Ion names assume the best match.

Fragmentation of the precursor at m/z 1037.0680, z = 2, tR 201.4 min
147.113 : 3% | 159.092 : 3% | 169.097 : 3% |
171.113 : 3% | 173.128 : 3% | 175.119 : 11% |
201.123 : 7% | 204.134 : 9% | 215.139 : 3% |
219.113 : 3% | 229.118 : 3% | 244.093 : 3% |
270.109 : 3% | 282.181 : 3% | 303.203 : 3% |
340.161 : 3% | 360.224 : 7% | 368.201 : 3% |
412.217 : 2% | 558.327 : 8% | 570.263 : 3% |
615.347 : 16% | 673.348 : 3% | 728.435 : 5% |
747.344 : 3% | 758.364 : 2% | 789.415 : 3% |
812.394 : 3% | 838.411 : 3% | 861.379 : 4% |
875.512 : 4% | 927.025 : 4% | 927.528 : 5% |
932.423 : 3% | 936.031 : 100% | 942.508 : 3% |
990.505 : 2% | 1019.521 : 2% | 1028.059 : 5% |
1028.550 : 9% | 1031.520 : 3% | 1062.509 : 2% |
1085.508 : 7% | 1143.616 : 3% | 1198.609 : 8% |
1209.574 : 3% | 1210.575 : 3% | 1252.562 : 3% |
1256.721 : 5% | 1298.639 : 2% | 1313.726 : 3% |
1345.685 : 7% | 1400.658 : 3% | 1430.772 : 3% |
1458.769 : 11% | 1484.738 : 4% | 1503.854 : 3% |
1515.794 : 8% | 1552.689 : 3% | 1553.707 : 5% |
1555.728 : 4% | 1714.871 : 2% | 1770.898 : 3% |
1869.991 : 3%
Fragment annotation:
- y1 +K, 147.113
- y2 +G, 204.134
- y3 +V, 303.203
- y4 +G, 360.224
- y6 +PT, 558.327
- y7 +G, 615.347
- y8 +L, 728.435
- y15, 1503.854
- y18 2+ +PNR, 936.031
- b5, 570.263
- b11, 1198.609
- b12 +F, 1345.685
- b12 2+, 673.348
- b13 +L, 1458.769
- b14 +G, 1515.794
- b17 +PTG, 1770.898
- b18 +V, 1869.991
- y18-H2O 2+, 927.025
- y18-NH3 2+, 927.528
- a13, 1430.772
- prec-H2O 2+, 1028.059
- prec-NH3 2+, 1028.550
- internal LG, 171.113
- internal PIA, 282.181
- internal PNR, 368.201
- internal PTGVG, 412.217
Ranked matches:
* SDPNRPIASFLFLGPTGVGK (probable)
* SDPNRPIASFIFLGPTGVGK (outside chance)
PTMs: none
Formula: C95H149N25O27
Share of listed intensity explained: 64%
Bonds covered: 10 of 19
Neutral mass: 2072.121 Da
Peptide ends: one end was not made by the enzyme

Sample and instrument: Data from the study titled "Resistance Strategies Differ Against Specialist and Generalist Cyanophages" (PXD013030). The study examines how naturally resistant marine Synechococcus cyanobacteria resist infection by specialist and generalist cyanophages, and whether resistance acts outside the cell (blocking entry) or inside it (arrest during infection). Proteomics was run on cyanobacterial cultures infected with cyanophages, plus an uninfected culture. Conditions of this sample: organism: Synechococcus; treatment: cyanophage infection. Proteins were proteolysed with trypsin. Data were collected with HCD fragmentation on Q Exactive.